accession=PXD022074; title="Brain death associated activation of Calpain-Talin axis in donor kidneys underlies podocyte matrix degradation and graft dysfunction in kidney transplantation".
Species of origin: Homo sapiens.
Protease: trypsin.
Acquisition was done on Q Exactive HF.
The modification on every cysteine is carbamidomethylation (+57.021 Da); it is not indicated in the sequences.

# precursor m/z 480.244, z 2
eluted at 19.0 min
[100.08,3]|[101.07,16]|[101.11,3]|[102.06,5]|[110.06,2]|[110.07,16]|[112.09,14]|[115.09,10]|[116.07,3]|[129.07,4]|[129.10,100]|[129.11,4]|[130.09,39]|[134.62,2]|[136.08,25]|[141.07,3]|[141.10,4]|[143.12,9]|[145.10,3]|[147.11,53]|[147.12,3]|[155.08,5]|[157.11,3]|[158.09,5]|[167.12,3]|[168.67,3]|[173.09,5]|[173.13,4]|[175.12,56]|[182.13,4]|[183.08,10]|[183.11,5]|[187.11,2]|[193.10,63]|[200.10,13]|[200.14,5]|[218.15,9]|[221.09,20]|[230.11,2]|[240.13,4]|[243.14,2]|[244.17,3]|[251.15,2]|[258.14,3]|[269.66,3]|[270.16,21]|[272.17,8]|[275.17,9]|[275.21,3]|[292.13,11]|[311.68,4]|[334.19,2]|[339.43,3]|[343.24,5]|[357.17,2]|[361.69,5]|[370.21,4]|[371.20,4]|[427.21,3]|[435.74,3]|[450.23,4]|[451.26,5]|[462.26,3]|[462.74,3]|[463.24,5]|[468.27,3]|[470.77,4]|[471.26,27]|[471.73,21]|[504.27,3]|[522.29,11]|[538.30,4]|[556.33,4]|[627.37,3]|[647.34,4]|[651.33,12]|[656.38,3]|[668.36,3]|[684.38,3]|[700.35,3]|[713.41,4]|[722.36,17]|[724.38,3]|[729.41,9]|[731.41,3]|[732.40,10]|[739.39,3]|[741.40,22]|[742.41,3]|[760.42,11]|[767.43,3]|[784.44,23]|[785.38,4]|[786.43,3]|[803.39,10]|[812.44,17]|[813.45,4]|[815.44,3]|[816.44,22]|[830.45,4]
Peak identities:
| m/z | ion |
|---|---|
| 175.12 | y1 |
| 468.27 | y3 |
| 270.16 | y4^2 |
| 668.36 | y5 |
| 739.39 | y6 |
| 370.21 | y6^2 |
| 221.09 | b2 |
| 292.13 | b3 |
| 785.38 | b7 |
| 157.11 | y1-18 |
| 158.09 | y1-17 |
| 451.26 | y3-17 |
| 522.29 | y4-17 |
| 651.33 | y5-17 |
| 722.36 | y6-17 |
| 361.69 | y6-17^2 |
| 193.10 | a2 |
| 471.73 | parent-17^2 |
| 102.06 | imm(E) |
| 110.07 | imm(H) |
| 112.09 | imm(R-17) |
| 129.11 | imm(R) |
| 136.08 | imm(Y) |
Candidate: GYAEAHRR (confidence 0.90)
Chemical formula: C40H62N16O12
Calculated monoisotopic mass: 958.4733 Da
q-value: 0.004
Protein match: Glutathione hydrolase 5 proenzyme (GGT5, P36269)
Location: 146-153
Neutral mass: 958.473 Da